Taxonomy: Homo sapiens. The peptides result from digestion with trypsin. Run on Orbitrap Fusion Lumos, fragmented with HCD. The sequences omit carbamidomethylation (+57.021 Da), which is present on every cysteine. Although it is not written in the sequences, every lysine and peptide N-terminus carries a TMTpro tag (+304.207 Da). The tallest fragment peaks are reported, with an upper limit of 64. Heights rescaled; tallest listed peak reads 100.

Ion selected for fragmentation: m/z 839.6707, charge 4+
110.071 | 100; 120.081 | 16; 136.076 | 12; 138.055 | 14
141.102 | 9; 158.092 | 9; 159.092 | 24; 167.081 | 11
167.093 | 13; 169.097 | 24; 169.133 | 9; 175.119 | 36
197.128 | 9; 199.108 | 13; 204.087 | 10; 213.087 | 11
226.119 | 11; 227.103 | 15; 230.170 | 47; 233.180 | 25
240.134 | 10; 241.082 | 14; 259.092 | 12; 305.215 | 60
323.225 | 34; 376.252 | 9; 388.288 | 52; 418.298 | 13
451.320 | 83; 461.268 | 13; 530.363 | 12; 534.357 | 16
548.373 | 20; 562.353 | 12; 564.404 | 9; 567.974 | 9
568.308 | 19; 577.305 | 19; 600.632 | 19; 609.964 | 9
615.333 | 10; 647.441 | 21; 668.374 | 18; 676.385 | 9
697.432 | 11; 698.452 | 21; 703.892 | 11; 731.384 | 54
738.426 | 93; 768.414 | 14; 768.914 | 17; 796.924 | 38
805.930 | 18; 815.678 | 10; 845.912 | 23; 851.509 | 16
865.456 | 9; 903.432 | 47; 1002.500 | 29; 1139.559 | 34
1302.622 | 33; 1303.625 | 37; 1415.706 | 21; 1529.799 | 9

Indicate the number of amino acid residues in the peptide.
Length: 23 residues.

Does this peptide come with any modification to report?
Yes. Mods: phosphorylation on S3.

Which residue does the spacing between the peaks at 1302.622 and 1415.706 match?
The residue mass of leucine or isoleucine (L/I) is 113.084, which matches the gap of 113.084.

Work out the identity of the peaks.
175.119 y1
731.384 y5
903.432 y7
1002.500 y8
1139.559 y9
1302.622 y10
1415.706 y11
376.252 b1
845.912 b10(2+)
609.964 b11(3+)
158.092 y1-NH3
668.374 b7-H3PO4(2+)
703.892 b8-H3PO4(2+)
768.414 b9-H3PO4(2+)
796.924 b10-H3PO4(2+)
865.456 b11-H3PO4(2+)
110.071 H immonium
136.076 Y immonium
159.092 W immonium
305.215 whole tag
768.914 b9-H3PO4(2+) iso1
1303.625 y10 iso1

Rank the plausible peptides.
AKS(ph)VEDDAEGHLIYHVGDWLQER, very strong, 99%

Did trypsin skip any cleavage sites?
Uncut after K2; total 1.

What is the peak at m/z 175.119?
Assignment for m/z 175.119: y1, i.e. the last residue (R), charge 1+.